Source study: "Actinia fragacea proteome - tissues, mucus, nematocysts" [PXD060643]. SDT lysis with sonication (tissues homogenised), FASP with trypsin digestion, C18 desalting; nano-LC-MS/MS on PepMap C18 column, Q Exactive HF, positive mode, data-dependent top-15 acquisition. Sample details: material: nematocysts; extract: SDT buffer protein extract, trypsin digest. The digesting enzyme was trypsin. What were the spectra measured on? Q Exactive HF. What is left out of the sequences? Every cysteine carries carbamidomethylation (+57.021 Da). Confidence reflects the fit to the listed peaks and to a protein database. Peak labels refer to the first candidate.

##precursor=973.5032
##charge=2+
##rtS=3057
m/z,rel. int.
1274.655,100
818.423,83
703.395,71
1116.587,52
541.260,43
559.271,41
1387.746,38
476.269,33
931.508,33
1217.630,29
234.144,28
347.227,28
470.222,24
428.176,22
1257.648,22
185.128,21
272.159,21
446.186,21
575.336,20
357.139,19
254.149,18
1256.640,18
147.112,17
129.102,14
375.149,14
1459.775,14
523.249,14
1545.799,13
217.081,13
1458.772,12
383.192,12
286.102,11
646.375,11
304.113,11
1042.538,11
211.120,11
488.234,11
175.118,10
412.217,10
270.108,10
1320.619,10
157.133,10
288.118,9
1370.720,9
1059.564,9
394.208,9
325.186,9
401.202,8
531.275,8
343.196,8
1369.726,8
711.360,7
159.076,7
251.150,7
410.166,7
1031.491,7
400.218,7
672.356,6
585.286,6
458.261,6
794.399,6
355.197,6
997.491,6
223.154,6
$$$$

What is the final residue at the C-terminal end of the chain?
Residue: lysine (K).

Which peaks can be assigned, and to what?
y(1) at 147.11, y(2) at 234.14, y(3) at 347.23, y(4) at 476.27, y(5) at 575.34, y(6) at 646.38, y(7) at 703.40, y(8) at 818.42, y(9) at 931.51, y(10) at 1059.56, y(11) at 1116.59, y(12) at 1217.63, y(13) at 1274.66, y(14) at 1387.75, y(15) at 1458.77, y(16) at 1545.80, b(2) at 185.13, b(3) at 272.16, b(4) at 401.20, b(5) at 488.23, b(6) at 559.27, b(7) at 672.36, y(1)-H2O at 129.10, y(4)-H2O at 458.26, y(10)-NH3 at 1042.54, y(13)-H2O at 1256.64, y(14)-H2O at 1369.73, y(14)-NH3 at 1370.72, b(3)-H2O at 254.15, b(4)-H2O at 383.19, b(5)-H2O at 470.22, b(6)-H2O at 541.26, b(8)-H2O at 711.36, b(11)-H2O at 997.49, a(2) at 157.13, a(6) at 531.28, internal AS at 159.08, internal SE at 217.08, internal ASE-H2O at 270.11, internal SES-H2O at 286.10, internal ASE at 288.12, internal SES at 304.11, internal ALGT at 343.20, internal ASES at 375.15, internal TGQL at 400.22, y(13)-H2O isotope at 1257.65, y(15) isotope at 1459.78

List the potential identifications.
IASESALGTGQLN[Deamidated]GAVELSK
Match confidence: 99%
Competing matches: -